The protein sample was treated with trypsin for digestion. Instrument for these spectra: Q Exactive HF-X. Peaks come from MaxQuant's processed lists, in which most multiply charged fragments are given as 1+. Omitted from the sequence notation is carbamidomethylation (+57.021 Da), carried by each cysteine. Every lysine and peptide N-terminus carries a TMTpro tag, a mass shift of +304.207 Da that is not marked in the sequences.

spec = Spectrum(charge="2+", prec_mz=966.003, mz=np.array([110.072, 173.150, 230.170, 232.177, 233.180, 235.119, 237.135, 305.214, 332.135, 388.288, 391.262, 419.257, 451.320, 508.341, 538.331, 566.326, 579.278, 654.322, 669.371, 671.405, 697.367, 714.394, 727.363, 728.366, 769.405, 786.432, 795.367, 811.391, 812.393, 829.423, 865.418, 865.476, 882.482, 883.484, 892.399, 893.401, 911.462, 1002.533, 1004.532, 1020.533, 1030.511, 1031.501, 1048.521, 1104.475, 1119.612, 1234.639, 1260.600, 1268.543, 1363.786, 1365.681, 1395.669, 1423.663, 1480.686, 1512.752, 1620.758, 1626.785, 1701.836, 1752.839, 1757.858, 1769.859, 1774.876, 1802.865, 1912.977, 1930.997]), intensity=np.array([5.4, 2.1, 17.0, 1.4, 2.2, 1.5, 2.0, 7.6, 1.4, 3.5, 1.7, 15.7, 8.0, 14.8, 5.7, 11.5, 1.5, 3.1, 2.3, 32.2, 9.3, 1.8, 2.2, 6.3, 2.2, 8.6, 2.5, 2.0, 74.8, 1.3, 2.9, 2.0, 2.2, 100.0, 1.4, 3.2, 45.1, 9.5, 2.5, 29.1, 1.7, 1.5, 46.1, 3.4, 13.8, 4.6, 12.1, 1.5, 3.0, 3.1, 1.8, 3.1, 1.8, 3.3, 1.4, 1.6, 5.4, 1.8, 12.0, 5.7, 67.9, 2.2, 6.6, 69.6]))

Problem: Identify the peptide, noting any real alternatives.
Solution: NFMDVHPDYGK, probability 99%

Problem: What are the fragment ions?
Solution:
| m/z | ion |
|---|---|
| 883.484 | y5 |
| 812.393 | b4 |
| 1930.997 | prec |
| 1048.521 | b6 |
| 911.462 | b5 |
| 671.405 | y3 |
| 419.257 | b1 |
| 508.341 | y2 |
| 1119.612 | y7 |
| 1260.600 | b8 |
| 566.326 | b2 |
| 1002.533 | y6-H2O |
| 697.367 | b3 |
| 786.432 | y4 |
| 451.320 | y1 |
| 305.214 | tag ion |
| 538.331 | a2 |
| 110.072 | immonium H |
| 1234.639 | y8 |
| 1512.752 | y10 |
| 1365.681 | y9 |
| 1423.663 | b9 |
| 795.367 | b4-NH3 |
| 669.371 | a3 |
| 769.405 | y4-NH3 |
| 865.476 | y5-H2O |
| 237.135 | VH internal |
| 1395.669 | a9 |
| 1480.686 | b10 |
| 391.262 | a1 |
| 1030.511 | b6-H2O |
| 1031.501 | b6-NH3 |
| 235.119 | HP internal |

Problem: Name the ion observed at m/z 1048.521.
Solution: It is b6 at m/z 1048.521: the first 6 residues (NFMDVH), charge 1+.